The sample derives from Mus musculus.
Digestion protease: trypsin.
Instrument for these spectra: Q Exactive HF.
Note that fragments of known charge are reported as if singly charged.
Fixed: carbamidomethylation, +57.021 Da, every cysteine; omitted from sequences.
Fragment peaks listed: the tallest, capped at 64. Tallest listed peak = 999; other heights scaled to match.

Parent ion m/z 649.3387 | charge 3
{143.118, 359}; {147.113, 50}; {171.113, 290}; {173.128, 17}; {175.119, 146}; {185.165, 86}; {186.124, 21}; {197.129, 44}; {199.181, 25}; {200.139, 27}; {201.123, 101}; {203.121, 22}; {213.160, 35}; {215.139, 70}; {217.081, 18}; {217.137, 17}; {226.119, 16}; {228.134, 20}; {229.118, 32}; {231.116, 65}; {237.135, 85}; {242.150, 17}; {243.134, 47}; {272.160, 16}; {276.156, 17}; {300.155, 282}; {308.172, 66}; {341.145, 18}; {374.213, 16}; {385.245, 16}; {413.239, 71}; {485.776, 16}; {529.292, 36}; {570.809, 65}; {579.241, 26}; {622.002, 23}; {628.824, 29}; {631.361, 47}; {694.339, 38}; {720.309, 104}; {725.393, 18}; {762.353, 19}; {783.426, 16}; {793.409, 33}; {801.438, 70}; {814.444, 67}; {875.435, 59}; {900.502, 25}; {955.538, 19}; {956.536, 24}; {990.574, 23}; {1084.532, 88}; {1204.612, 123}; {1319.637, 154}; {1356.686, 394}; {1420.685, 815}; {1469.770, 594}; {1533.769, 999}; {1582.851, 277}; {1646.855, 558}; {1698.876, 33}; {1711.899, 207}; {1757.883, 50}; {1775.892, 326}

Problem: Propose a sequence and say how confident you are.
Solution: GLEILTDM[+15.9949]SRPVQLSDR
How sure: 99%

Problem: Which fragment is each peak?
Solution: y13 at 1533.769 | y12 at 1420.685 | y13-CH4SO at 1469.770 | y14 at 1646.855 | y12-CH4SO at 1356.686 | a2 at 143.118 | y15 at 1775.892 | b2 at 171.113 | b3 at 300.155 | y14-CH4SO at 1582.851 | y15-CH4SO at 1711.899 | y11 at 1319.637 | y1 at 175.119 | y10 at 1204.612 | internal LS at 201.123 | b4 at 413.239 | internal LT at 215.139 | y7 at 814.444 | y15-H2O at 1757.883 | internal LE at 243.134 | internal PV at 197.129 | y9^2 at 529.292 | internal VQ-CO at 200.139 | internal VQ at 228.134 | internal TD at 217.081 | internal QL at 242.150 | internal LS-CO at 173.128 | a4 at 385.245 | y8^2 at 485.776 | a3 at 272.160

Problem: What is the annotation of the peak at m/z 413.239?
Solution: The peak at m/z 413.239 belongs to b4, i.e. the first 4 residues (GLEI), charge 1+.

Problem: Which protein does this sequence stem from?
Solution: T-complex protein 1 subunit delta (Cct4, P80315), residues 144 to 160.